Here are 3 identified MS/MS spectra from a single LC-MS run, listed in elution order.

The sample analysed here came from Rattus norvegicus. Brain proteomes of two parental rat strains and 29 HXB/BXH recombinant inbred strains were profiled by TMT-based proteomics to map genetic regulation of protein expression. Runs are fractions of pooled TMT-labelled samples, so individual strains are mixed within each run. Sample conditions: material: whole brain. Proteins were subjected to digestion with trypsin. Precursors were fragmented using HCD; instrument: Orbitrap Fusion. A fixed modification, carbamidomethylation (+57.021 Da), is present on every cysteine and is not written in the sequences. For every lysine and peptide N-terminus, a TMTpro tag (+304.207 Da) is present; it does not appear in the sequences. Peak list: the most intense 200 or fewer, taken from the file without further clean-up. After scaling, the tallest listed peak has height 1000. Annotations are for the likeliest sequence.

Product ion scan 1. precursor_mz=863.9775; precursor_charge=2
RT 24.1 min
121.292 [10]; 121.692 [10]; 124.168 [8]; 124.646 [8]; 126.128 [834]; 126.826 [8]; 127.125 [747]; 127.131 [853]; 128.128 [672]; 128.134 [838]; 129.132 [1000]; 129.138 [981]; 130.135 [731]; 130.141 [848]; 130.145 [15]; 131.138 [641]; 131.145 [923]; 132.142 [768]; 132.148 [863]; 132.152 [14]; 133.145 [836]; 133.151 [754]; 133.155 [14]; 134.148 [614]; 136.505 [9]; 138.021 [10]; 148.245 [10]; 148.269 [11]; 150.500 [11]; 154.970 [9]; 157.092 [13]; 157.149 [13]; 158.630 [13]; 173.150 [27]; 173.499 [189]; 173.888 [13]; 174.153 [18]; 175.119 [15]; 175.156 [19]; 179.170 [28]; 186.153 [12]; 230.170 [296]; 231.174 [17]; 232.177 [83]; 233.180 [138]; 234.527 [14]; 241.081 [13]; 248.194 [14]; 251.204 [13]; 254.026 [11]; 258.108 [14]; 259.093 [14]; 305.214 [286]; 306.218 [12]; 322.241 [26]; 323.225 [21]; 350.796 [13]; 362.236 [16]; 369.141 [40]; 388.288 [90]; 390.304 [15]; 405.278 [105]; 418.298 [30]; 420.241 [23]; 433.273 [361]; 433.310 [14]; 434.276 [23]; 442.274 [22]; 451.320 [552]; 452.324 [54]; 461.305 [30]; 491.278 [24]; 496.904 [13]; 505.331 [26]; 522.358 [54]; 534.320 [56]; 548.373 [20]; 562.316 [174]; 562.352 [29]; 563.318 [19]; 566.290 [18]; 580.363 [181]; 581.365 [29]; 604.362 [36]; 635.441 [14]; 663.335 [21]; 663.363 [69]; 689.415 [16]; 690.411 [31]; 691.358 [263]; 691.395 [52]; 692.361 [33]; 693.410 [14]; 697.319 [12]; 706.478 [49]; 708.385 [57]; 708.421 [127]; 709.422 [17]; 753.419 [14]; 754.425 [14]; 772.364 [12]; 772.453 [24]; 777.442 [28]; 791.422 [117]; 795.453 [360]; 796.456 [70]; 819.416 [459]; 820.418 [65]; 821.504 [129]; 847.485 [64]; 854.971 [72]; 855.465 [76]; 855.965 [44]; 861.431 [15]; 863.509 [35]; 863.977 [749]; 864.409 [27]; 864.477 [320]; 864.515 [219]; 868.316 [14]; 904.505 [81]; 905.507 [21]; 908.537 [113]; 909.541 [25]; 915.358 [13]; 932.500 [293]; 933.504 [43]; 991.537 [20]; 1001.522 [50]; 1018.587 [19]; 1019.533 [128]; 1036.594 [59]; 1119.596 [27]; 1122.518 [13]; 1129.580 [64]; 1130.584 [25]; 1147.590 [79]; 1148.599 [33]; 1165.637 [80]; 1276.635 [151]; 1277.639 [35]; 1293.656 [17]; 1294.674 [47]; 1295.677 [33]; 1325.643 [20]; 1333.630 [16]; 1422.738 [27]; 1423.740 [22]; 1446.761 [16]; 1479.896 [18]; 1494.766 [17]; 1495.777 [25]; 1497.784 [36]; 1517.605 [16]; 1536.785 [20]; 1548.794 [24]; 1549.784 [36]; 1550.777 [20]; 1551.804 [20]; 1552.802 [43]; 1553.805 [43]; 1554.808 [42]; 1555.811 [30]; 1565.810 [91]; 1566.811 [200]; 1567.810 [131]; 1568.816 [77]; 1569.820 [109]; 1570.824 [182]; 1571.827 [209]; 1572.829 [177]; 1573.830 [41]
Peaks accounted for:
mz,ion
451.32,y(1)
580.36,y(2)
708.42,y(3)
795.45,y(4)
908.54,y(5)
1036.59,y(6)
1165.64,y(7)
1294.67,y(8)
433.27,b(1)
562.32,b(2)
691.36,b(3)
819.42,b(4)
932.50,b(5)
1019.53,b(6)
1147.59,b(7)
1276.64,b(8)
433.31,y(1)-H2O
562.35,y(2)-H2O
690.41,y(3)-H2O
691.40,y(3)-NH3
777.44,y(4)-H2O
1018.59,y(6)-H2O
1001.52,b(6)-H2O
1129.58,b(7)-H2O
405.28,a(1)
534.32,a(2)
663.36,a(3)
791.42,a(4)
904.51,a(5)
991.54,a(6)
1119.60,a(7)
854.97,p-H2O²⁺
863.98,p²⁺
241.08,internal EE-H2O
258.11,internal EQ
259.09,internal EE
305.21,tag ion
126.13,tag reporter
127.13,tag reporter
127.13,tag reporter
128.13,tag reporter
128.13,tag reporter
129.13,tag reporter
129.14,tag reporter
130.14,tag reporter
130.14,tag reporter
130.15,tag reporter
131.14,tag reporter
131.15,tag reporter
132.14,tag reporter
132.15,tag reporter
132.15,tag reporter
133.15,tag reporter
133.15,tag reporter
133.16,tag reporter
134.15,tag reporter
306.22,tag ion iso1
434.28,b(1) iso1
452.32,y(1) iso1
563.32,b(2) iso1
581.37,y(2) iso1
692.36,b(3) iso1
709.42,y(3) iso1
796.46,y(4) iso1
820.42,b(4) iso1
855.47,p-H2O²⁺ iso1
855.97,p-H2O²⁺ iso2
864.48,p²⁺ iso1
905.51,a(5) iso1
909.54,y(5) iso1
933.50,b(5) iso1
1130.58,b(7)-H2O iso1
1148.60,b(7) iso1
1277.64,b(8) iso1
1295.68,y(8) iso1
Call: QEEQLSQEK
Estimated probability: 0.99
Chemical formula: C61[13C]14H125N15[15N]4O26 | Error: +0.6 ppm | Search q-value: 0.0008 | Observed mass: 1725.940 Da

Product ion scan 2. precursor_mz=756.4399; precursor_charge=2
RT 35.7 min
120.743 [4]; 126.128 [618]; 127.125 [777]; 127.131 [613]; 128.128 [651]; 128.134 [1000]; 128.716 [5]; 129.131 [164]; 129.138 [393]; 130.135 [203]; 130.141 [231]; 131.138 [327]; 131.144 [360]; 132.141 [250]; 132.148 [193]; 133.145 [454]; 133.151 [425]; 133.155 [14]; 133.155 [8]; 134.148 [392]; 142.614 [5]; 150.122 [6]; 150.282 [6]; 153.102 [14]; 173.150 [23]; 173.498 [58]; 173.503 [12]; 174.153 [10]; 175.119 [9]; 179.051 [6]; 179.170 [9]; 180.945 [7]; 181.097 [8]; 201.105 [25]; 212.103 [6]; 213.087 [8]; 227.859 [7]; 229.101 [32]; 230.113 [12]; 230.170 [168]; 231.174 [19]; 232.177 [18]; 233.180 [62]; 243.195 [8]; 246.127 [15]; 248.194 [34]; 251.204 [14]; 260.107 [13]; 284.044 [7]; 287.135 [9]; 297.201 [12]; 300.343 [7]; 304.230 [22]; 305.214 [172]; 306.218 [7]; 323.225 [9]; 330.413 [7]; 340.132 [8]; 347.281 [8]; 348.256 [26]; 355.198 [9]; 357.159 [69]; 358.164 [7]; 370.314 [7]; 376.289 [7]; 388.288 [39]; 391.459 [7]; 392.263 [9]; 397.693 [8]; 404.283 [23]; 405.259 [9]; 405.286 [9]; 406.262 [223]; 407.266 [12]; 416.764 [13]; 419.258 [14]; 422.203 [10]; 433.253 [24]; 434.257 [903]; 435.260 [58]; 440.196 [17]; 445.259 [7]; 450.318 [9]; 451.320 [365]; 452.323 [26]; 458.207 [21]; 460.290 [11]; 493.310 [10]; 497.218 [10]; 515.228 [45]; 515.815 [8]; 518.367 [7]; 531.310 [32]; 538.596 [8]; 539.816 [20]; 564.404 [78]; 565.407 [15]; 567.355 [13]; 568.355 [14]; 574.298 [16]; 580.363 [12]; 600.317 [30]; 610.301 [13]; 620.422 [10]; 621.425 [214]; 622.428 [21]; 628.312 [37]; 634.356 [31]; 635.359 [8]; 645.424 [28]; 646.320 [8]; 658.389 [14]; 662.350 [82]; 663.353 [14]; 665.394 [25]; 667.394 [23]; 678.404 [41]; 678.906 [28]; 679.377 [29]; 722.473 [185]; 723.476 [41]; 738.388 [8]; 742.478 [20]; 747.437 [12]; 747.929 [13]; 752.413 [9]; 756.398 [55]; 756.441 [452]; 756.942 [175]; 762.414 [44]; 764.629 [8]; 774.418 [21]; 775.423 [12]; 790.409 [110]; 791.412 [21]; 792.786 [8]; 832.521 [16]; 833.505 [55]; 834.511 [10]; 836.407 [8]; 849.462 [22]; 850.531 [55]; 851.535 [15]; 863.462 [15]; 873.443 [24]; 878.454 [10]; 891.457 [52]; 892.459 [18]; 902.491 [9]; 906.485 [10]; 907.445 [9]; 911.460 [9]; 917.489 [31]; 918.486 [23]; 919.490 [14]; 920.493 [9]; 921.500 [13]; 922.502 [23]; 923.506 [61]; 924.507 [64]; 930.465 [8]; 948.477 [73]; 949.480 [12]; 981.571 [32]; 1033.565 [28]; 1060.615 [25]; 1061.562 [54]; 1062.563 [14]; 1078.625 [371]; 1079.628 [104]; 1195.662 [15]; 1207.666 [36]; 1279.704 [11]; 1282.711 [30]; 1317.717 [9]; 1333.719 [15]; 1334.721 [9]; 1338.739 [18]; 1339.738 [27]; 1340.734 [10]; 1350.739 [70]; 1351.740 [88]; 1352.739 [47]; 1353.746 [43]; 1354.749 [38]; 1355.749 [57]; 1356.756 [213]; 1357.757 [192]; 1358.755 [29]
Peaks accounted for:
mz,ion
451.32,y(1)
564.40,y(2)
621.43,y(3)
722.47,y(4)
850.53,y(5)
981.57,y(6)
1078.63,y(7)
539.82,y(7)²⁺
434.26,b(1)
531.31,b(2)
662.35,b(3)
790.41,b(4)
891.46,b(5)
948.48,b(6)
1061.56,b(7)
832.52,y(5)-H2O
833.51,y(5)-NH3
416.76,y(5)-H2O²⁺
1060.62,y(7)-H2O
873.44,b(5)-H2O
930.47,b(6)-H2O
406.26,a(1)
634.36,a(3)
762.41,a(4)
863.46,a(5)
1033.57,a(7)
747.44,p-H2O²⁺
747.93,p-NH3²⁺
756.44,p²⁺
201.11,internal PM-CO
212.10,internal QT-H2O
229.10,internal PM
230.11,internal QT
260.11,internal MQ
287.14,internal QTG
357.16,internal PMQ
458.21,internal PMQT
515.23,internal PMQTG
628.31,internal PMQTGI
305.21,tag ion
126.13,tag reporter
127.13,tag reporter
127.13,tag reporter
128.13,tag reporter
128.13,tag reporter
129.13,tag reporter
129.14,tag reporter
130.14,tag reporter
130.14,tag reporter
131.14,tag reporter
131.14,tag reporter
132.14,tag reporter
132.15,tag reporter
133.15,tag reporter
133.15,tag reporter
133.16,tag reporter
133.16,tag reporter
134.15,tag reporter
306.22,tag ion iso1
358.16,internal PMQ iso1
407.27,a(1) iso1
435.26,b(1) iso1
452.32,y(1) iso1
565.41,y(2) iso1
622.43,y(3) iso1
635.36,a(3) iso1
663.35,b(3) iso1
723.48,y(4) iso1
756.94,p²⁺ iso1
791.41,b(4) iso1
834.51,y(5)-NH3 iso1
851.54,y(5) iso1
892.46,b(5) iso1
949.48,b(6) iso1
1062.56,b(7) iso1
1079.63,y(7) iso1
Call: EPMQTGIK
Estimated probability: 0.99
Chemical formula: C54[13C]14H116N12[15N]4O19S | Error: -1.5 ppm | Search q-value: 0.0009 | Observed mass: 1510.865 Da

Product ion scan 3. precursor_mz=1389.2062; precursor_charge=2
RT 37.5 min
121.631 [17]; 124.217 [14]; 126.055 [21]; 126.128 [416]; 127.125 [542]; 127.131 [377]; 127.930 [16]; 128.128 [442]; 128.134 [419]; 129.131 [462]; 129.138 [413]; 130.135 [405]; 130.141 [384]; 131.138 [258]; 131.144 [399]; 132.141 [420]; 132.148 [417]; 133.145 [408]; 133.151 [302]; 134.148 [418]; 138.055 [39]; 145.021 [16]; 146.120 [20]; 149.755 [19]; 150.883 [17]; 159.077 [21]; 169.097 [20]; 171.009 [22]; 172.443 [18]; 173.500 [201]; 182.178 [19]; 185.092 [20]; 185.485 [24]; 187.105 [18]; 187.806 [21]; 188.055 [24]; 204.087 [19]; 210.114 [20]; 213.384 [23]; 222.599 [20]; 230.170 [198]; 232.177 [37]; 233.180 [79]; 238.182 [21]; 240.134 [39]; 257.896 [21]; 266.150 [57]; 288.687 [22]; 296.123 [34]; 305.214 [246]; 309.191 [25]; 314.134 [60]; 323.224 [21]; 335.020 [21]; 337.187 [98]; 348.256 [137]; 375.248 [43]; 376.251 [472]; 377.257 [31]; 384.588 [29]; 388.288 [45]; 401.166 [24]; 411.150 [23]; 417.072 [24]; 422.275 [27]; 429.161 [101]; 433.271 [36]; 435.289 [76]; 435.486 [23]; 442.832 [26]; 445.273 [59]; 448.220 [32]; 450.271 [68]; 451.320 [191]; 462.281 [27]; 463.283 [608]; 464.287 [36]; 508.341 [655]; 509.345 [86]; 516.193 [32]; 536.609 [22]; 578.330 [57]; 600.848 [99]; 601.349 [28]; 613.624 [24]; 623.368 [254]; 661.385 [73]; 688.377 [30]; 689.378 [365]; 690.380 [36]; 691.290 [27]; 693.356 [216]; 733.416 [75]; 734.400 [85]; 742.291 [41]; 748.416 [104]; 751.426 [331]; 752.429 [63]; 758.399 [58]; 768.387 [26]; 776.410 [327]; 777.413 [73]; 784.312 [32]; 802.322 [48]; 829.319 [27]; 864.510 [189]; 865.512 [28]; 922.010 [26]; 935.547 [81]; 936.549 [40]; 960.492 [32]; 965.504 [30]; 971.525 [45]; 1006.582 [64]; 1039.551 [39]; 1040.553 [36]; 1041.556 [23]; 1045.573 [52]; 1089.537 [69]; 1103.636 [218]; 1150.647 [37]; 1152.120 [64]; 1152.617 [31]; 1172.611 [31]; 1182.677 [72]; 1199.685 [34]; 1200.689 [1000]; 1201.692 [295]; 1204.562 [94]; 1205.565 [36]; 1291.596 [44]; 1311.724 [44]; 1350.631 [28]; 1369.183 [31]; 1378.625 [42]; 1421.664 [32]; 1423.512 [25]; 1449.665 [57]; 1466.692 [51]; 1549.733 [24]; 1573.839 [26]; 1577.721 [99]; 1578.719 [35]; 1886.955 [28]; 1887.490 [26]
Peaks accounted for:
mz,ion
451.32,y(1)
508.34,y(2)
623.37,y(3)
751.43,y(4)
864.51,y(5)
935.55,y(6)
1006.58,y(7)
1103.64,y(8)
1200.69,y(9)
1573.84,y(13)
376.25,b(1)
463.28,b(2)
689.38,b(4)
776.41,b(5)
960.49,b(7)
1089.54,b(8)
1204.56,b(9)
1291.60,b(10)
1378.63,b(11)
1449.67,b(12)
1577.72,b(13)
733.42,y(4)-H2O
734.40,y(4)-NH3
1182.68,y(9)-H2O
1311.72,y(10)-NH3
1886.96,y(16)-H2O
445.27,b(2)-H2O
758.40,b(5)-H2O
348.26,a(1)
435.29,a(2)
661.39,a(4)
748.42,a(5)
1350.63,a(11)
1421.66,a(12)
1549.73,a(13)
159.08,internal SA
169.10,internal PA
185.09,internal SP
240.13,internal PAA
266.15,internal PPA
296.12,internal SPE-H2O
314.13,internal SPE
337.19,internal PPAA
401.17,internal SPES
429.16,internal PSED
450.27,internal PPAAI
516.19,internal PSEDS
578.33,internal PPAAIQ
305.21,tag ion
126.13,tag reporter
127.13,tag reporter
127.13,tag reporter
128.13,tag reporter
128.13,tag reporter
129.13,tag reporter
129.14,tag reporter
130.14,tag reporter
130.14,tag reporter
131.14,tag reporter
131.14,tag reporter
132.14,tag reporter
132.15,tag reporter
133.15,tag reporter
133.15,tag reporter
134.15,tag reporter
377.26,b(1) iso1
464.29,b(2) iso1
509.35,y(2) iso1
690.38,b(4) iso1
752.43,y(4) iso1
777.41,b(5) iso1
865.51,y(5) iso1
936.55,y(6) iso1
1201.69,y(9) iso1
1205.57,b(9) iso1
1578.72,b(13) iso1
Call: ASPESPSEDSSAQPPAAIQDGK
Estimated probability: 0.99
Chemical formula: C105[13C]14H191N27[15N]4O44 | Error: -1.2 ppm | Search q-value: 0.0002 | Observed mass: 2776.398 Da